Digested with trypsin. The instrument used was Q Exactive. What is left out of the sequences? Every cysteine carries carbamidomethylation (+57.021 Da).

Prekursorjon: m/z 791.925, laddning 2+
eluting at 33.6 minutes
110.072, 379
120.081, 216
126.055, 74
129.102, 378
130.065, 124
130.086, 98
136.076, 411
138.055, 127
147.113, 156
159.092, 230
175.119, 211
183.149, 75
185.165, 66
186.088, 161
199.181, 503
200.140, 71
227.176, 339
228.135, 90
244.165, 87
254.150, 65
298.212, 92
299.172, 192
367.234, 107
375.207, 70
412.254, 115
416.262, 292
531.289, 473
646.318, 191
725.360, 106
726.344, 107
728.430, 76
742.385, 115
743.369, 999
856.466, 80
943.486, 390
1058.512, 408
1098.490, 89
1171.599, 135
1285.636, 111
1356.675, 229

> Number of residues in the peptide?
Its length is 14 residues.

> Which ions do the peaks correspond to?
175.119: y_1 +R; 416.262: y_3 +LQ; 531.289: y_4 +D; 646.318: y_5 +N(deam); 743.369: y_6 +P; 943.486: y_8 +SL; 1058.512: y_9 +D; 1171.599: y_10 +L; 1285.636: y_11 +N; 1356.675: y_12 +A; 227.176: b_2 +II; 298.212: b_3 +A; 412.254: b_4 +N; 725.360: y_6-H2O; 726.344: y_6-NH3; 199.181: a_2; 186.088: internal AN; 200.140: internal NL-CO; 228.135: internal NL; 299.172: internal IAN

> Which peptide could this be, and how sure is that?
IIANLDSLPN(deam)DLQR (confidence 98%)

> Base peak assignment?
That's y_6 at m/z 743.369, in other words the last 6 residues (PNDLQR), charge 1+.

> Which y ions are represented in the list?
y1, y3, y4, y5, y6, y8, y9, y10, y11 and y12.

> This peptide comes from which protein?
Malic enzyme (M514_03287, A0A085NL52), residues 85 to 98 (shared; other genes: 1).